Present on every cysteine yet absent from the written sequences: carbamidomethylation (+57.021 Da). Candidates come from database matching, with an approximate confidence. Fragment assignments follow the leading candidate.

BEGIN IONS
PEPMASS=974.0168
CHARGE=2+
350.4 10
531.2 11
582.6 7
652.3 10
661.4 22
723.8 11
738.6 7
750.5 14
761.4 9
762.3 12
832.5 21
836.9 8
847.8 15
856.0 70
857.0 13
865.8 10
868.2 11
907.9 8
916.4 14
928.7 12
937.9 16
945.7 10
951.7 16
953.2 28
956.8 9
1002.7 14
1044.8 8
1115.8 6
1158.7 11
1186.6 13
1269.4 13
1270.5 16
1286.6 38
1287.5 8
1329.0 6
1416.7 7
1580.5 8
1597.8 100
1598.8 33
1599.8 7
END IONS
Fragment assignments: 350.4 = b3, 531.2 = y4, 661.4 = b6, 761.4 = y6, 832.5 = y7, 856.0 = y16^2+, 945.7 = y8, 1002.7 = b10, 1044.8 = y9, 1115.8 = b11, 1158.7 = y11, 1186.6 = b12, 1286.6 = y12, 1287.5 = y12 13C, 1416.7 = b14, 1597.8 = y15, 1598.8 = y15 13C
Proposed peptide: VHLPVDQGGVLATENQNR (confident, 99%)
Formula: C82H135N27O28
Theoretical neutral mass: 1945.9970 Da
Intensity explained: 59%
Organism: Serendipita vermifera
Residues the ladder does not order: V1-H2, P4-D6, T13-E14, N15-R18

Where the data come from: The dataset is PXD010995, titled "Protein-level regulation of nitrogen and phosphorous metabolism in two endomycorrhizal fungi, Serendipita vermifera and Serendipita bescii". The sample was sourced from Serendipita vermifera MAFF 305830. Sample conditions: method: 2D LC-MS/MS, LTQ Orbitrap. The protein sample was treated with trypsin for digestion. Fragments were measured at unit resolution, so match them within 0.5 m/z.